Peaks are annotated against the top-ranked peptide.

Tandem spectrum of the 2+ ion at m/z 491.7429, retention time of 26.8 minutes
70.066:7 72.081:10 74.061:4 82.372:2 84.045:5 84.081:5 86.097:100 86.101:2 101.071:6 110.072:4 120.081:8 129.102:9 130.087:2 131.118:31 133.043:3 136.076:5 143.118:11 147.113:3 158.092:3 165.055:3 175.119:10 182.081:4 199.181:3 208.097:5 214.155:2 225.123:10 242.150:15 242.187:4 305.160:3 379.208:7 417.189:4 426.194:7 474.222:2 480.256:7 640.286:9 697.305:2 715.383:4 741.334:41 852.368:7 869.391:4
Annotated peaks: 74.061 [T immonium], 84.045 [Q-NH3 immonium], 86.097 [L/I immonium], 101.071 [Q immonium], 120.081 [F immonium], 133.043 [C(cam) immonium], 158.092 [y_1-NH3], 175.119 [y_1], 214.155 [a_2], 225.123 [b_2-NH3], 242.150 [b_2], 305.160 [y_2-NH3], 379.208 [y_3], 426.194 [y_7-H2O^2], 480.256 [y_4], 640.286 [y_5], 741.334 [y_6], 852.368 [y_7-NH3], 869.391 [y_7]
Top hit: LQTC[+57.0215]TGFR
Estimated probability: 99%
Runners-up: none
Mods: carbamidomethylation on C4 | Formula: C41H67N13O13S | Bond coverage: 6 of 7 | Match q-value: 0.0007

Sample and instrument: Experimental condition: material: liver. Digested with trypsin. Method used for fragmentation: HCD.